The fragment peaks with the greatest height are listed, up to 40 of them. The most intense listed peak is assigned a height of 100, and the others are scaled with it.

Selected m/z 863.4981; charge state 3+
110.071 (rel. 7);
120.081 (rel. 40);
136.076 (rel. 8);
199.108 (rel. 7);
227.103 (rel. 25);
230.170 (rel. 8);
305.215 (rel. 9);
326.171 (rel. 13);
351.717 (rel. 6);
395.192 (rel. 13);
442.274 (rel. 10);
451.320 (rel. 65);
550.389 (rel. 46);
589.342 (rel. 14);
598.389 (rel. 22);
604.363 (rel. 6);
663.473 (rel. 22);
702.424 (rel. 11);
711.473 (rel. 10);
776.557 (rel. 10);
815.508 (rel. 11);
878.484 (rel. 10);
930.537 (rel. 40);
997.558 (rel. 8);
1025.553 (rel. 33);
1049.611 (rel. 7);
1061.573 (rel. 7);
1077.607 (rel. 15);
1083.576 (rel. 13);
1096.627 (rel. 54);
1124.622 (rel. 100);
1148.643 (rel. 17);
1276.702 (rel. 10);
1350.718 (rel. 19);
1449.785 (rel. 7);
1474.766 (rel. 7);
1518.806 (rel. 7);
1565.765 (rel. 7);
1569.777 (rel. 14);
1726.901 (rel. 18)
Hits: {"NATGPRPALFVPEVSFELLVK[TMTpro]": 0.90}
Mods: a TMTpro tag on K21
Intensity explained: 63%
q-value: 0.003
Protein: Dynamin-1-like protein (Dnm1l, O35303)
Protein positions: 411-431
Ion assignments:
ion	m/z
immonium F	120.08
PE-CO internal	199.11
PE internal	227.10
intact tag	305.22
VPE internal	326.17
y1	451.32
y2	550.39
y3	663.47
y4	776.56
b9	878.48
a10	997.56
b10	1025.55
a11	1096.63
b11	1124.62
b13	1350.72
b14	1449.79
b15-H2O	1518.81

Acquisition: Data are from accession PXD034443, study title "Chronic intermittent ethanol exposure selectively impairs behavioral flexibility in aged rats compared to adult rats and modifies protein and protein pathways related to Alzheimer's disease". Organism: Rattus norvegicus. Sample details: material: hippocampus; time: young adult (8 weeks old at start); tmt mix: ethanol gavage and water gavage rats; fraction: 10. The protease here was trypsin. For these measurements the instrument was Q Exactive HF.